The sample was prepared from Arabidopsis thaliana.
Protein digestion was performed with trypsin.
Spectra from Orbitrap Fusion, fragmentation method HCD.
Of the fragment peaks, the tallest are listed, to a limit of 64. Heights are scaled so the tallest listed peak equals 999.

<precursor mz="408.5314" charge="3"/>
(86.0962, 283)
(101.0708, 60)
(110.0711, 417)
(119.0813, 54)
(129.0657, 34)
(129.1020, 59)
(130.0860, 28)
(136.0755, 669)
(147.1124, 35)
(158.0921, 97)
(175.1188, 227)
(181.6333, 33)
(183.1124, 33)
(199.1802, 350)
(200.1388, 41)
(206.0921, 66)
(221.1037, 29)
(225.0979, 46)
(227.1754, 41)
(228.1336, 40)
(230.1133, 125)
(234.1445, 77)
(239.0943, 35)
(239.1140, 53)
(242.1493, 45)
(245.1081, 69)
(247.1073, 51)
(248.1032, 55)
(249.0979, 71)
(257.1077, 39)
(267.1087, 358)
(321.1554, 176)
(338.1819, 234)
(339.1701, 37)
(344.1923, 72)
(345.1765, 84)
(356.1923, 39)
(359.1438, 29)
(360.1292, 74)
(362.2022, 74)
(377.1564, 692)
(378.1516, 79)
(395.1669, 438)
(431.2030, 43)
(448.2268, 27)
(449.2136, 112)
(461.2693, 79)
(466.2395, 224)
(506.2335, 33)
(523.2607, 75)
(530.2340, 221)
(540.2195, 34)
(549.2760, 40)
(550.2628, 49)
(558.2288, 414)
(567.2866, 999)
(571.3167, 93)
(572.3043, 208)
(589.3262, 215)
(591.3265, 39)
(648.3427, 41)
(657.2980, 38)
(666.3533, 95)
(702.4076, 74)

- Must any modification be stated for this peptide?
  The answer is no.

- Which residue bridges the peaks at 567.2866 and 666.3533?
  The gap comes to 99.0667. The residue that fits is valine (V), residue mass 99.0684.

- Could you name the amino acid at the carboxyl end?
  R, arginine.

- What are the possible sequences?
  HEQYVTQYR (near certain, 99%)

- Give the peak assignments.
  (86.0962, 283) none
(101.0708, 60) imm(Q)
(110.0711, 417) imm(H)
(119.0813, 54) none
(129.0657, 34) none
(129.1020, 59) none
(130.0860, 28) none
(136.0755, 669) imm(Y)
(147.1124, 35) none
(158.0921, 97) y1-NH3
(175.1188, 227) y1
(181.6333, 33) none
(183.1124, 33) none
(199.1802, 350) none
(200.1388, 41) none
(206.0921, 66) none
(221.1037, 29) none
(225.0979, 46) none
(227.1754, 41) none
(228.1336, 40) none
(230.1133, 125) internal TQ
(234.1445, 77) none
(239.0943, 35) none
(239.1140, 53) a2
(242.1493, 45) none
(245.1081, 69) none
(247.1073, 51) none
(248.1032, 55) none
(249.0979, 71) b2-H2O
(257.1077, 39) none
(267.1087, 358) b2
(321.1554, 176) y2-NH3
(338.1819, 234) y2
(339.1701, 37) none
(344.1923, 72) none
(345.1765, 84) none
(356.1923, 39) none
(359.1438, 29) none
(360.1292, 74) none
(362.2022, 74) none
(377.1564, 692) b3-H2O
(378.1516, 79) none
(395.1669, 438) b3
(431.2030, 43) none
(448.2268, 27) y3-H2O
(449.2136, 112) y3-NH3
(461.2693, 79) none
(466.2395, 224) y3
(506.2335, 33) none
(523.2607, 75) none
(530.2340, 221) a4
(540.2195, 34) b4-H2O
(549.2760, 40) y4-H2O
(550.2628, 49) y4-NH3
(558.2288, 414) b4
(567.2866, 999) y4
(571.3167, 93) none
(572.3043, 208) none
(589.3262, 215) none
(591.3265, 39) none
(648.3427, 41) y5-H2O
(657.2980, 38) b5
(666.3533, 95) y5
(702.4076, 74) none

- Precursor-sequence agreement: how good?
  The calculated value is m/z 408.5316, and the resulting error is -0.6 ppm.

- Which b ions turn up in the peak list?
  b2, b3, b4 and b5.